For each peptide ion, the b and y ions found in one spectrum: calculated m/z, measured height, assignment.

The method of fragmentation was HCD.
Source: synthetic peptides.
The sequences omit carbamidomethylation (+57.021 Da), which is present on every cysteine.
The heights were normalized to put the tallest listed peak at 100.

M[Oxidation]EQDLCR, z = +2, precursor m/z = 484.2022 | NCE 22
175.119 20 <y1>
277.085 39 <b2>
335.150 36 <y2>
346.163 6 <y5^2>
405.144 21 <b3>
448.234 27 <y3>
520.171 12 <b4>
563.261 62 <y4>
633.255 5 <b5>
691.319 100 <y5>
793.286 4 <b6>
820.362 20 <y6>

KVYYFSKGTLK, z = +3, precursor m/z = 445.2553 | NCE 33
147.113 50 <y1>
228.171 9 <b2>
260.197 19 <y2>
273.684 4 <y5^2>
317.200 7 <y6^2>
361.245 9 <y3>
390.734 8 <y7^2>
391.234 17 <b3>
418.266 63 <y4>
472.266 20 <y8^2>
546.361 30 <y5>
553.798 20 <y9^2>
554.297 34 <b4>
603.332 5 <y10^2>
633.393 77 <y6>
701.366 4 <b5>
780.461 100 <y7>
788.398 6 <b6>
943.525 64 <y8>
1106.588 12 <y9>

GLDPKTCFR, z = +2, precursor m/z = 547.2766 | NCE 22
171.113 4 <b2>
175.119 1 <y1>
286.140 5 <b3>
383.193 1 <b4>
404.710 100 <y6^2>
462.224 11 <y7^2>
482.218 1 <y3>
518.766 2 <y8^2>
583.266 5 <y4>
711.361 1 <y5>
808.413 9 <y6>
923.440 3 <y7>

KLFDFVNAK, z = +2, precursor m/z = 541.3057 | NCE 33
147.113 28 <y1>
216.134 2 <y4^2>
218.150 25 <y2>
242.186 14 <b2>
332.193 47 <y3>
389.255 7 <b3>
420.716 1 <y7^2>
431.261 15 <y4>
504.282 12 <b4>
578.330 27 <y5>
651.350 13 <b5>
693.357 29 <y6>
750.419 17 <b6>
840.425 100 <y7>
864.461 10 <b7>
935.499 8 <b8>
953.509 55 <y8>

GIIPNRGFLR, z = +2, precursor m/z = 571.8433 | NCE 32
171.113 39 <b2>
175.119 100 <y1>
284.197 17 <b3>
288.203 4 <y2>
324.701 3 <y5^2>
430.248 58 <y7^2>
486.791 23 <y8^2>
492.293 19 <y4>
651.394 6 <b6>
855.484 13 <b8>
859.490 31 <y7>
968.568 41 <b9>

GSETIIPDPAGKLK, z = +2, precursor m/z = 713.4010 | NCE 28
145.061 3 <b2>
147.113 2 <y1>
260.197 2 <y2>
274.103 3 <b3>
375.151 17 <b4>
388.292 1 <y3>
413.245 3 <y8^2>
445.313 2 <y4>
469.787 4 <y9^2>
488.235 24 <b5>
516.350 1 <y5>
526.329 1 <y10^2>
576.853 4 <y11^2>
583.806 1 <b12^2>
601.319 10 <b6>
613.403 41 <y6>
640.348 1 <b13^2>
641.374 2 <y12^2>
684.890 1 <y13^2>
698.372 1 <b7>
728.430 3 <y7>
813.399 1 <b8>
825.483 100 <y8>
938.567 38 <y9>
1051.651 8 <y10>
1152.699 3 <y11>
1166.605 1 <b12>
1279.689 1 <b13>

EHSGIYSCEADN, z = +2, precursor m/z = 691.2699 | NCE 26
133.061 100 <y1>
248.088 84 <y2>
267.109 15 <b2>
319.125 27 <y3>
354.141 3 <b3>
411.162 7 <b4>
467.690 3 <b8^2>
524.246 57 <b5>
532.211 22 <b9^2>
567.730 6 <b10^2>
608.198 12 <y5>
625.243 14 <b11^2>
687.310 74 <b6>
695.230 16 <y6>
774.342 33 <b7>
858.293 11 <y7>
934.372 29 <b8>
1063.415 71 <b9>
1134.452 84 <b10>
1249.479 59 <b11>

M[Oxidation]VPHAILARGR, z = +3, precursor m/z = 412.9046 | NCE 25
175.119 1 <y1>
232.140 1 <y2>
247.111 5 <b2>
286.685 1 <y5^2>
343.227 1 <y6^2>
344.164 1 <b3>
378.746 3 <y7^2>
388.242 1 <y3>
447.275 5 <y8^2>
459.279 1 <y4>
481.223 1 <b4>
495.801 100 <y9^2>
545.336 2 <y10^2>
552.260 1 <b5>
572.363 1 <y5>
685.447 1 <y6>
756.484 1 <y7>

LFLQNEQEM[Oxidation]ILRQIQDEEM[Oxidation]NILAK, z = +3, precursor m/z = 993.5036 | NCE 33
147.113 9 <y1>
218.150 21 <y2>
261.160 100 <b2>
331.234 27 <y3>
374.244 17 <b3>
444.318 5 <y4>
558.361 7 <y5>
802.409 9 <y13^2>
858.951 5 <y14^2>
963.482 14 <y8>
1053.532 7 <y17^2>
1078.509 9 <y9>
1206.567 9 <y10>
1239.104 11 <y20^2>
1262.609 6 <b10>

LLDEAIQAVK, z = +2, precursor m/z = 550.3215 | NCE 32
147.113 7 <y1>
227.175 24 <b2>
246.181 4 <y2>
317.218 12 <y3>
342.202 9 <b3>
445.277 15 <y4>
471.245 1 <b4>
493.779 18 <y9^2>
542.282 3 <b5>
558.361 13 <y5>
629.398 19 <y6>
655.366 1 <b6>
758.441 19 <y7>
783.425 1 <b7>
854.462 1 <b8>
873.468 100 <y8>
986.552 22 <y9>

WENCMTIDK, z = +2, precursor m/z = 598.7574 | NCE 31
147.113 20 <y1>
262.140 39 <y2>
316.129 24 <b2>
375.224 19 <y3>
430.172 5 <b3>
476.271 27 <y4>
607.312 17 <y5>
767.343 21 <y6>
881.386 100 <y7>
1010.428 62 <y8>